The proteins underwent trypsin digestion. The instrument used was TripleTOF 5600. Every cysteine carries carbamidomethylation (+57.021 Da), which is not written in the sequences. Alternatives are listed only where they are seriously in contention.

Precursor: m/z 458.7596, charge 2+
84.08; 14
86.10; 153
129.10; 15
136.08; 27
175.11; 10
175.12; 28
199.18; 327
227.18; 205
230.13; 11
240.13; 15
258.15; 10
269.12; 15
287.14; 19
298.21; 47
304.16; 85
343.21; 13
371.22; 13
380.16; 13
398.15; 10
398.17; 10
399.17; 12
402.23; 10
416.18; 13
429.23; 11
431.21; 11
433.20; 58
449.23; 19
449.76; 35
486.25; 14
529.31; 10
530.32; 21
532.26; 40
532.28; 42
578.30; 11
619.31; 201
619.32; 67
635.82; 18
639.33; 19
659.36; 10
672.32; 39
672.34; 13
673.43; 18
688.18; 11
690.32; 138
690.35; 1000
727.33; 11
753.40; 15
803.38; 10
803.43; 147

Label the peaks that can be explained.
86.10 -> immonium L/I, 199.18 -> a2+, 227.18 -> b2+, 240.13 -> internal-ASV-H2O, 258.15 -> internal-ASV, 287.14 -> y2-NH3+, 298.21 -> b3+, 304.16 -> y2+, 416.18 -> y3-NH3+, 433.20 -> y3+, 449.76 -> prec-H2O++, 532.26 -> y4+, 619.31 -> y5+, 672.32 -> y6-H2O+, 690.35 -> y6+, 803.43 -> y7+

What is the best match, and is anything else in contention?
LLASVEER
P(correct): 99%
Other candidates: nothing close

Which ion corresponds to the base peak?
m/z: 690.35 | Ion: y6+ | Description: the last 6 residues (ASVEER), charge 1+

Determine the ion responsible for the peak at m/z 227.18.
The peak at m/z 227.18 is assigned to b2+, which represents the first 2 residues (LL), charge 1+.

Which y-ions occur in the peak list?
y2, y3, y4, y5, y6 and y7.

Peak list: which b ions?
b2 and b3.